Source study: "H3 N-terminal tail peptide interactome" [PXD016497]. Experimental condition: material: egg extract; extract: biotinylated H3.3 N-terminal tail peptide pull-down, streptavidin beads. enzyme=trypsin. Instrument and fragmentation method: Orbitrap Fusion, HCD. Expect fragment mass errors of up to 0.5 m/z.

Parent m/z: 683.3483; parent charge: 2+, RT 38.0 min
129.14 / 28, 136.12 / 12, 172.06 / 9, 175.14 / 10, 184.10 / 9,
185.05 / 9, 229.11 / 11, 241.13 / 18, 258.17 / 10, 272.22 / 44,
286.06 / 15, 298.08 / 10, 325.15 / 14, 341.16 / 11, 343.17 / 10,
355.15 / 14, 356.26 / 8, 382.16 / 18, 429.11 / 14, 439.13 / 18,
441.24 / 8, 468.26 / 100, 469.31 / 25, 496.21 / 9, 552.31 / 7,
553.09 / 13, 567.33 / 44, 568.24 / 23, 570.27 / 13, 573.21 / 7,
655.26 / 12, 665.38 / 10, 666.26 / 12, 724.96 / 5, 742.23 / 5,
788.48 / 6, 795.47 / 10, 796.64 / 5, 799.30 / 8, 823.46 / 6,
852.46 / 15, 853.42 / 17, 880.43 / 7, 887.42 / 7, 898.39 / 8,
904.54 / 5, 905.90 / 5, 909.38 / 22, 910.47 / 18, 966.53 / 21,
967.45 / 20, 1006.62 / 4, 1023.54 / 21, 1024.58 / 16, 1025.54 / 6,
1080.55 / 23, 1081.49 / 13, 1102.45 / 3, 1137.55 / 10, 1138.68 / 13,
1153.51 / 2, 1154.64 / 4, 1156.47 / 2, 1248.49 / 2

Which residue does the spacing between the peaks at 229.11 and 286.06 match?
Peak-to-peak difference 56.95; matches glycine (G), residue mass 57.02.

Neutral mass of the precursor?
A neutral mass of 1364.682 Da follows from (m/z − 1.00728) × 2.

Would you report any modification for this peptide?
The answer is no.

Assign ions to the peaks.
175.14 (y1); 272.22 (y2); 468.26 (y4); 567.33 (y5); 795.47 (y7); 852.46 (y8); 909.38 (y9); 966.53 (y10); 1023.54 (y11); 1080.55 (y12); 1137.55 (y13); 655.26 (y16(2+)); 172.06 (b3); 229.11 (b4); 286.06 (b5); 343.17 (b6); 799.30 (b12); 898.39 (b13); 665.38 (y6-NH3); 1006.62 (y11-NH3); 325.15 (b6-H2O); 382.16 (b7-H2O); 439.13 (b8-H2O); 496.21 (b9-H2O); 553.09 (b10-H2O); 666.26 (b11-H2O); 880.43 (b13-H2O); 258.17 (a5); 429.11 (a8); 469.31 (y4 13C); 796.64 (y7 13C); 1024.58 (y11 13C); 1081.49 (y12 13C)

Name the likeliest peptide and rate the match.
GGGGGGGGGGIDVPVPR - confident